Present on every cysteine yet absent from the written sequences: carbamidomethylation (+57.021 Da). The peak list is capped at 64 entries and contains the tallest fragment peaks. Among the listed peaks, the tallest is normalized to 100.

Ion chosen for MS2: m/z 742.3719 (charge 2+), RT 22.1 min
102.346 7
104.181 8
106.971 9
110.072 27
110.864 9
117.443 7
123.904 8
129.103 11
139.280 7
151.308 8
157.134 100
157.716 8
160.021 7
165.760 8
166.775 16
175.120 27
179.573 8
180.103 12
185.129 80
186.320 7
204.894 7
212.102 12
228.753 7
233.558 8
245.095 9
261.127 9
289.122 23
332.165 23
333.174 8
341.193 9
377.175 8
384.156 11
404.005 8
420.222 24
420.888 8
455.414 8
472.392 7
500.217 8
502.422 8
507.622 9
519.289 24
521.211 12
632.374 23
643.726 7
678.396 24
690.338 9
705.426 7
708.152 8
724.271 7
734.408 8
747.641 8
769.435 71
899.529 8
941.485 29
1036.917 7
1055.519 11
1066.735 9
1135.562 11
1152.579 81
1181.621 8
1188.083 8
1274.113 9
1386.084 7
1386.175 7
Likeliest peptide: AIM(ox)PNGDHIVSASR
Est. probability: 99%
Modifications: oxidation on M3; Molecular formula: C61H102N20O21S; Calculated mass: 1482.7249 Da; Mass error: +2.9 ppm; Intensity explained: 59%; Bond coverage: 9 of 13; Source protein: Platelet-activating factor acetylhydrolase IB subunit beta (PAFAH1B1, P43034); Residues: 199-212; Protein's organism: Homo sapiens; Precursor neutral mass: 1482.729 Da; Order taken from the database: A1-I2, G6-D7, S11-S13
Peak assignments: 110.072 -> imm(H), 157.134 -> a2, 175.120 -> y1, 185.129 -> b2, 212.102 -> internal-PN, 245.095 -> internal-M(ox)P, 261.127 -> internal-IM(ox), 332.165 -> b3, 384.156 -> internal-PNGD, 420.222 -> y4, 519.289 -> y5, 521.211 -> internal-PNGDH, 632.374 -> y6, 769.435 -> y7, 941.485 -> y9, 1055.519 -> y10, 1135.562 -> y11-NH3, 1152.579 -> y11

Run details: Biological source: Homo sapiens. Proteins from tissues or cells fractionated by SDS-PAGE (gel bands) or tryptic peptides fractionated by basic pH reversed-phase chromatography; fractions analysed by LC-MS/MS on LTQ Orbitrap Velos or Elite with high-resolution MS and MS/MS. The spectra were recorded with HCD fragmentation.